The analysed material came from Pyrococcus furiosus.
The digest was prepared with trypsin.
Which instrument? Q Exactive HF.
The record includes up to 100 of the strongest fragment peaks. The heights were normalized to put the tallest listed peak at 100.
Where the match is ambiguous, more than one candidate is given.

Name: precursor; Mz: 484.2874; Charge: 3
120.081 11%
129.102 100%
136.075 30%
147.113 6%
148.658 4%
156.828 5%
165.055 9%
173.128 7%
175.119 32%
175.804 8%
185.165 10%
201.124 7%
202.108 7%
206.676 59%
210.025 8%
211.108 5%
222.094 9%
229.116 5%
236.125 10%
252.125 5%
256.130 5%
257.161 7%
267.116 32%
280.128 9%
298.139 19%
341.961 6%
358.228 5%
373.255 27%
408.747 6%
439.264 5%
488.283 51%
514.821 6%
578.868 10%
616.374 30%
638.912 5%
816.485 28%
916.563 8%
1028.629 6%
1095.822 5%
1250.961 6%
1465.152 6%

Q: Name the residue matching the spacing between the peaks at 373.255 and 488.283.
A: The gap equals 115.028 and corresponds to aspartate (D), which has a residue mass of 115.027.

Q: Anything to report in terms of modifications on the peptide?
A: No reportable modification.

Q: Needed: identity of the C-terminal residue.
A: R, arginine.

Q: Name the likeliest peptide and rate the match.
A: MYKIVTVKDVVR
Certainty: confident, 99%

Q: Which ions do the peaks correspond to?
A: 488.283 = y4; 267.116 = a2; 175.119 = y1; 616.374 = y5; 136.075 = imm Y; 816.485 = y7; 373.255 = y3; 578.868 = y10++; 257.161 = y2-NH3; 514.821 = y9++; 1028.629 = y9; 408.747 = y7++; 358.228 = y6++

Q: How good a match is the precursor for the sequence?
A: A theoretical m/z of 484.2865 puts the error at +1.8 ppm.

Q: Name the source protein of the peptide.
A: DNA-directed RNA polymerase subunit Rpo7 (rpo7, Q8U439), residues 1 to 12.

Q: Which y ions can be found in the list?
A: y1, y3, y4, y5, y6, y7, y9 and y10.